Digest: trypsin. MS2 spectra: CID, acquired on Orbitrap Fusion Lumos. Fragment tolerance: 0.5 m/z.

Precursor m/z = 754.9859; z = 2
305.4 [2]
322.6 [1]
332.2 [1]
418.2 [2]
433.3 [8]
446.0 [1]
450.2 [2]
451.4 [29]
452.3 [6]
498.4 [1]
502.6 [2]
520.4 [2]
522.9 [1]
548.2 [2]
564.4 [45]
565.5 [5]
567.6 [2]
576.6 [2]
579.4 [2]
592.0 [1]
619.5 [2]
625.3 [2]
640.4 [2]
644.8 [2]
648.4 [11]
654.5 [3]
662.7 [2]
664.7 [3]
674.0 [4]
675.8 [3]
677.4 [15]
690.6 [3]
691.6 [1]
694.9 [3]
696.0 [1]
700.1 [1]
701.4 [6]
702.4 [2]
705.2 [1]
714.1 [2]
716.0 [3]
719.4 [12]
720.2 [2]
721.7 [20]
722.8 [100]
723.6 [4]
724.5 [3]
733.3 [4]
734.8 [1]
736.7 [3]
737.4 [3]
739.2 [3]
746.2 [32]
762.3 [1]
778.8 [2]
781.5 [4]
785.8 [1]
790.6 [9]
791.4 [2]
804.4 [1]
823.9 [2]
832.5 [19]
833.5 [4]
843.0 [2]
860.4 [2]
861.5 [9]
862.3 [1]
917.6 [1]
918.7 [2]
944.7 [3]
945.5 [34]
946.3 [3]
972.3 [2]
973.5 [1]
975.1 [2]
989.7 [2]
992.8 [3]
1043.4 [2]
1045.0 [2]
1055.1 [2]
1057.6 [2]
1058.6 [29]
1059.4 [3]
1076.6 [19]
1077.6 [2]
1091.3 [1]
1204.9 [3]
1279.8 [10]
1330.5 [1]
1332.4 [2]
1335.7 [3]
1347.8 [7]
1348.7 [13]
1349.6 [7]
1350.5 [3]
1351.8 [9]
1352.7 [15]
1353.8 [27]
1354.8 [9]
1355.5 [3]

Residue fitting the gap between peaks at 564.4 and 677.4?
Between the peaks lies a gap of 113.0, matching leucine or isoleucine (L/I), for which the residue mass is 113.1.

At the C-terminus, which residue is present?
Lysine (K)

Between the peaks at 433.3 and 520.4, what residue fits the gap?
A residue mass of 87.0, that of serine (S), matches the observed gap of 87.1.

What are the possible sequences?
[TMTpro]-QSQALILK[TMTpro], very high, 99%

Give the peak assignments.
564.4 is y2, 945.5 is b6, 746.2 is p-18^2, 451.4 is y1, 1058.6 is b7, 1076.6 is y7, 832.5 is b5, 677.4 is y3, 719.4 is b4, 648.4 is b3, 790.6 is y4, 861.5 is y5, 433.3 is b1, 701.4 is b4-18, 452.3 is y1 13C, 565.5 is y2 13C, 833.5 is b5 13C, 946.3 is b6 13C, 1059.4 is b7 13C, 989.7 is y6, 520.4 is b2, 720.2 is b4 13C, 1077.6 is y7 13C, 791.4 is y4 13C, 862.3 is y5 13C